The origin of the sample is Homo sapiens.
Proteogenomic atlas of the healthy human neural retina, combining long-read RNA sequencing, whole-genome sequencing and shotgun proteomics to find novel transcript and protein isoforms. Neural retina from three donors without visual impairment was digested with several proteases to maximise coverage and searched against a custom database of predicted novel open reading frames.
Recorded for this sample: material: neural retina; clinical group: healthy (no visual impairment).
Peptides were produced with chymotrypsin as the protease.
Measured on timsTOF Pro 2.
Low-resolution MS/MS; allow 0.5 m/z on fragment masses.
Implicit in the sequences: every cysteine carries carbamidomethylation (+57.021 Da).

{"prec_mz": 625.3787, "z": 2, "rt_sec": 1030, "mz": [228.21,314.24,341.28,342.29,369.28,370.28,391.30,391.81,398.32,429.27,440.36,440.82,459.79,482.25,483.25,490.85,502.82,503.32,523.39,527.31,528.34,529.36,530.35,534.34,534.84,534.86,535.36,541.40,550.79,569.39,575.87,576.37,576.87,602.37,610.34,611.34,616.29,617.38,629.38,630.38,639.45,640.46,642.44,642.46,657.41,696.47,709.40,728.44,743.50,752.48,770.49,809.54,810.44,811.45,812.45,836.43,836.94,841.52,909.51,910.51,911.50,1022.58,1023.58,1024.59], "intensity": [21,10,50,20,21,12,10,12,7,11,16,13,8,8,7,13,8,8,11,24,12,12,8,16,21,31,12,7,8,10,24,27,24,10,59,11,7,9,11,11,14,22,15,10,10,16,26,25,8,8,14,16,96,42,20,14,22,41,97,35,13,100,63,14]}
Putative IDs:
1. VKIVTVKTQAY (high, 99%)
Modifications: none; Protein match: Phosphoglucomutase-1 (PGM1, P36871); Protein's organism: Homo sapiens; Precursor neutral mass: 1248.743 Da
Identified fragments: 1022.58 -> y9, 909.51 -> y8, 810.44 -> y7, 1023.58 -> y9 M+1, 610.34 -> y5, 341.28 -> b3, 811.45 -> y7 M+1, 910.51 -> y8 M+1, 534.86 -> b10²⁺, 709.40 -> y6, 575.87 -> y10²⁺, 640.46 -> b6, 228.21 -> b2, 440.36 -> b4, 523.39 -> b5-H2O, 611.34 -> y5 M+1, 482.25 -> y4, 541.40 -> b5, 616.29 -> precursor-H2O²⁺